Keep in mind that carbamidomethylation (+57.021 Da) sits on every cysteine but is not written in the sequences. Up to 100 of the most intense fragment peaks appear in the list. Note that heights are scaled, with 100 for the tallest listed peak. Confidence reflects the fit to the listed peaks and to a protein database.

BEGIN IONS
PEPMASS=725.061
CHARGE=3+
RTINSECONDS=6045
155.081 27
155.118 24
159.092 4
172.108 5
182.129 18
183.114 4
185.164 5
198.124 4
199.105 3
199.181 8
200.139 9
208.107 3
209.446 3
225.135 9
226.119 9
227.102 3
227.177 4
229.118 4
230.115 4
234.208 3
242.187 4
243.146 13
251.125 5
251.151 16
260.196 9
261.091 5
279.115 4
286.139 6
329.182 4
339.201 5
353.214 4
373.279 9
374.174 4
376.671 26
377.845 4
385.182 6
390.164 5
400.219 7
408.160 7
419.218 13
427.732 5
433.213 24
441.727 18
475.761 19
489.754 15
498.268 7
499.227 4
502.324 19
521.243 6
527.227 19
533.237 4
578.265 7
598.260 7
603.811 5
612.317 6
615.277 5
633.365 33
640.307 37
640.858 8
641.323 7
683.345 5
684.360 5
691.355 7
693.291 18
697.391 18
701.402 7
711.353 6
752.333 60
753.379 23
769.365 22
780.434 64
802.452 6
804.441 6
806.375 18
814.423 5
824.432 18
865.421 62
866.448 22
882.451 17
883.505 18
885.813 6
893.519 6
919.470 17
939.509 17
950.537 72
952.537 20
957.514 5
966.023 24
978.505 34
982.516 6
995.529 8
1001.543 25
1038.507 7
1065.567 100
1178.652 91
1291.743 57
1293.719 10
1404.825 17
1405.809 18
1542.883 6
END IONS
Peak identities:
260.20  y2+ +LK
373.28  y3+ +I
502.32  y4+ +E
633.37  y5+ +M
780.43  y6+ +F
893.52  y7+ +L
950.54  y8+ +G
1065.57  y9+ +D
1178.65  y10+ +I
1291.74  y11+ +I
1404.83  y12+ +L
966.02  y16++
1001.54  y17++ +A
172.11  b1+ +(+43.01)-K
243.15  b2+ +A
769.37  b6+
385.18  b6++
882.45  b7+ +L
441.73  b7++
995.53  b8+ +I
498.27  b8++
612.32  b10++ +ID
242.19  y2-H2O+
957.51  y16-NH3++
225.14  b2-H2O+
226.12  b2-NH3+
615.28  b5-NH3+
752.33  b6-NH3+
376.67  b6-NH3++
865.42  b7-NH3+
433.21  b7-NH3++
978.51  b8-NH3+
489.75  b8-NH3++
603.81  b10-NH3++
199.18  internal LI-CO
227.18  internal LI
229.12  internal ID
251.15  internal HL
261.09  internal ME
279.12  internal FM
286.14  internal IDG
374.17  internal MEI
390.16  internal PYE
408.16  internal FME
521.24  internal LFME
527.23  internal PYEH
640.31  internal PYEHL
Top candidate: (+43.01)-KAPYEHLIIDGLFMEILK (very high)
Calculated monoisotopic mass: 2172.1653 Da | Backbone bonds with an ion: 13 of 17 | Protein match: E3 SUMO-protein ligase PIAS1 (PIAS1, O75925) | Organism: Homo sapiens

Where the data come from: The sample was obtained from Homo sapiens. The sample: strain: U2OS; treatment: untreated; time: 0 h; extract: His10-SUMO-2 conjugate purification (denaturing). Proteins were subjected to digestion with trypsin. Acquired with HCD fragmentation.